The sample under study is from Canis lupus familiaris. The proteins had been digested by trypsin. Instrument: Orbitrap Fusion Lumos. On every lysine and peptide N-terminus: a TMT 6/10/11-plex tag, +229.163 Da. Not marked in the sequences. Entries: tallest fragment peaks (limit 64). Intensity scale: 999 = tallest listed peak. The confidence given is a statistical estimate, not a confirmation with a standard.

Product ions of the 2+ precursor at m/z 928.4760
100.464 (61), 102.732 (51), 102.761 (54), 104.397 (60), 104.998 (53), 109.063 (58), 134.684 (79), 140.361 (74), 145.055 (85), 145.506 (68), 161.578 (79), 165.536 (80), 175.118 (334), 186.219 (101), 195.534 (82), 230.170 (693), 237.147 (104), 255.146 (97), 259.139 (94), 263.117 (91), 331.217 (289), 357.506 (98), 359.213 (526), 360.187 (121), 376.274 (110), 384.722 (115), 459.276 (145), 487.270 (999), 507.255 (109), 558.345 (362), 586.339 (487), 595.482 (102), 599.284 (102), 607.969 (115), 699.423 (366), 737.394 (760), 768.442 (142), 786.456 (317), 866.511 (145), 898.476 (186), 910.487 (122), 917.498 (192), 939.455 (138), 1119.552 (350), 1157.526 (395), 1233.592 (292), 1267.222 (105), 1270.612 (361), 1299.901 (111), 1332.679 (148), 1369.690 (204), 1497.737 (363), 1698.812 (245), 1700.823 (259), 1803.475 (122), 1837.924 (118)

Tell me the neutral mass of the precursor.
Using (m/z − 1.00728) × 2, the mass is 1854.937 Da.

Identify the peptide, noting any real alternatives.
EQVISMSDNVFTTR
Reliability: 0.99
Also possible: -

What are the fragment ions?
175.118 = y1 | 230.170 = cleaved tag | 259.139 = y2-NH3 | 331.217 = a1 | 359.213 = b1 | 360.187 = y3-NH3 | 459.276 = a2 | 487.270 = b2 | 507.255 = y4-NH3 | 558.345 = a3 | 586.339 = b3 | 699.423 = b4 | 737.394 = y6 | 768.442 = b5-H2O | 786.456 = b5 | 917.498 = b6 | 939.455 = y8 | 1119.552 = b8 | 1157.526 = y10 | 1233.592 = b9 | 1270.612 = y11 | 1332.679 = b10 | 1369.690 = y12 | 1497.737 = y13

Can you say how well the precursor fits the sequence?
A theoretical m/z of 928.4747 puts the error at +1.4 ppm.

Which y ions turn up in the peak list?
y1, y6, y8, y10, y11, y12 and y13.

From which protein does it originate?
Metastasis-associated in colon cancer protein 1 (A0A8C0PIK2), residues 650 to 663 (not unique: other genes encoding it, 2).